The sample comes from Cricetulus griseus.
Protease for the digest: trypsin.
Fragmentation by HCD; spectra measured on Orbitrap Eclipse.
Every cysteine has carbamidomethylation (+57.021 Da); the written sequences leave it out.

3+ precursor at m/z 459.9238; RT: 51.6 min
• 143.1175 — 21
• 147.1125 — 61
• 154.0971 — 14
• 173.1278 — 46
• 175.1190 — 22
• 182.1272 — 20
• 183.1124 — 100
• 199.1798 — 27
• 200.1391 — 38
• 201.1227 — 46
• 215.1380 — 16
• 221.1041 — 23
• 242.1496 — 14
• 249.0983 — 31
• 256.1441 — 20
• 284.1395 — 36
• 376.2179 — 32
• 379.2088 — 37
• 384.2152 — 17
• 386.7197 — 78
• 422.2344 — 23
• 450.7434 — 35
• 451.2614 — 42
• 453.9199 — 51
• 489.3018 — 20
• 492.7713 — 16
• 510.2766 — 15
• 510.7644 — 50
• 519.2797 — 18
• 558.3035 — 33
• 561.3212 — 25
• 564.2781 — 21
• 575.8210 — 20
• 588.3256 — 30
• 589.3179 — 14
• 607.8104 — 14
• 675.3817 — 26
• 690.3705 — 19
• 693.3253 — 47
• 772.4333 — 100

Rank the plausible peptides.
QVLQHPWITQK
How sure: 0.99

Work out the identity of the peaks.
147.1125 y1 +K, 376.2179 y3 +TQ, 489.3018 y4 +I, 675.3817 y5 +W, 772.4333 y6 +P, 386.7197 y6²⁺, 519.2797 y8²⁺ +QH, 575.8210 y9²⁺ +L, 384.2152 y9³⁺, 510.2766 y8-H2O²⁺, 510.7644 y8-NH3²⁺, 451.2614 b4-H2O, 588.3256 b5-H2O, 492.7713 b8-H2O²⁺, 200.1391 a2, 453.9199 parent-H2O³⁺, 215.1380 IT internal, 242.1496 LQ internal, 256.1441 PW-CO internal, 284.1395 PW internal, 379.2088 LQH internal